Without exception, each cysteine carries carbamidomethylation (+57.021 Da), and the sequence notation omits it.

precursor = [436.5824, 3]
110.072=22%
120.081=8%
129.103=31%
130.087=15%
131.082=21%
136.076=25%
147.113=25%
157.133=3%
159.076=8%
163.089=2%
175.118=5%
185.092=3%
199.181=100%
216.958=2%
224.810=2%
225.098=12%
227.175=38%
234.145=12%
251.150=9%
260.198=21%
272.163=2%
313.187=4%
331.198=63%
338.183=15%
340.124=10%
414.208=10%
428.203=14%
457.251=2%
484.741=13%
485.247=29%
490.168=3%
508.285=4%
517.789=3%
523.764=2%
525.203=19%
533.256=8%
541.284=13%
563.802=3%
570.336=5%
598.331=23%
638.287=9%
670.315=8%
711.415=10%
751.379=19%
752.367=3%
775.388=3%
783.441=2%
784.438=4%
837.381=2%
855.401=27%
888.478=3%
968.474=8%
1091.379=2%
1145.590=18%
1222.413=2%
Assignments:
ion	m/z
y1	147.113
y2	234.145
y3	331.198
y5	533.256
y6	670.315
y8	855.401
y8²⁺	428.203
y9	968.474
y9²⁺	484.741
y10²⁺	541.284
b2	227.175
y1-H2O	129.103
y1-NH3	130.087
y3-H2O	313.187
y8-H2O	837.381
a2	199.181
internal-PS	185.092
internal-HS	225.098
internal-HSD	340.124
imm. H	110.072
Likeliest peptide: IILIGQHSDPSK
Assignment confidence: 99%
Not ruled out: none in contention
Modifications: none; Mass error: +0.7 ppm; Matched intensity: 59%; Cleavages seen: 8 of 11; From protein: Phenylacetyl-CoA ligase (SMACR_04571, A0A8S9A748); Position in protein: 147-158; Taxon: Sordaria macrospora; Measured neutral mass: 1306.725 Da; Residues the ladder does not order: G5-Q6, S8-D9

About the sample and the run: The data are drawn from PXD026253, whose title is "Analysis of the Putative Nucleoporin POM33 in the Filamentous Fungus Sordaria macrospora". The biological source of the sample is Sordaria macrospora. Experimental condition: material: mycelium; medium: biomalt maize medium (BMM), liquid; time: 3 days growth; extract: anti-TagRFP-T pulldown, in-gel tryptic digest. Cleavage enzyme: trypsin. Measurements were performed with Q Exactive HF as the instrument. Fragment m/z values are singly charged equivalents where a charge could be assigned, and as recorded otherwise.